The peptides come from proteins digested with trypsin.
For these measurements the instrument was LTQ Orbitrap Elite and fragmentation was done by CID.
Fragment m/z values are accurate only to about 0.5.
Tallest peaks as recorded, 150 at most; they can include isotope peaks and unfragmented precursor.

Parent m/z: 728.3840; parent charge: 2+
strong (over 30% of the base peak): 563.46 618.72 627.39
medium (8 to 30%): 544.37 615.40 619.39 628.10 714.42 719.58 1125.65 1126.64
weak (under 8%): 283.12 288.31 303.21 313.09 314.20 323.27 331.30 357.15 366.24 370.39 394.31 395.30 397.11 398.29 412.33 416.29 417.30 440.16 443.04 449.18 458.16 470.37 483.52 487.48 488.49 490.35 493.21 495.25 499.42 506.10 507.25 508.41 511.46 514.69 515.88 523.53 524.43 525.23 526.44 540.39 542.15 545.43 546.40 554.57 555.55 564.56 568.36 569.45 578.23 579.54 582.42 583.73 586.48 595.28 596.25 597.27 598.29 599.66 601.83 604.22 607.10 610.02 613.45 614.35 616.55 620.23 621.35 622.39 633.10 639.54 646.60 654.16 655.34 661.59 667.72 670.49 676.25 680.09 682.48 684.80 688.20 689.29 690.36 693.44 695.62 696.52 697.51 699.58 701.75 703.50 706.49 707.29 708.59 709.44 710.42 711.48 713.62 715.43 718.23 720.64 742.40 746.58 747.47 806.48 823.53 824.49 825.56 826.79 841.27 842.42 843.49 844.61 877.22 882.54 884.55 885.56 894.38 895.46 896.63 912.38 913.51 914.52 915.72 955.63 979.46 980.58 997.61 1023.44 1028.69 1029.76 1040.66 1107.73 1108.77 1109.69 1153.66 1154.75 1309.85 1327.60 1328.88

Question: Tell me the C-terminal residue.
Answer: That is lysine (K).

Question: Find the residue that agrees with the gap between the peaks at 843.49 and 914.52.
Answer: Delta = 71.03; match: alanine (A) (residue mass 71.04).

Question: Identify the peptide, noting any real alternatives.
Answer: SDQPNAEVAGAIRK
Posterior probability: 0.99

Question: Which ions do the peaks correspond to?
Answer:
416.29 → y3
417.30 → y3 iso1
487.48 → y4
488.49 → y4 iso1
544.37 → y5
545.43 → y5 iso1
563.46 → y11++
613.45 → b6
614.35 → b6 iso1
615.40 → y6
616.55 → y6 iso1
627.39 → y12++
684.80 → y13++
714.42 → y7
715.43 → y7 iso1
719.58 → precursor-H2O++
841.27 → b8
842.42 → b8 iso1
843.49 → y8
844.61 → y8 iso1
914.52 → y9
1028.69 → y10
1029.76 → y10 iso1
1125.65 → y11
1126.64 → y11 iso1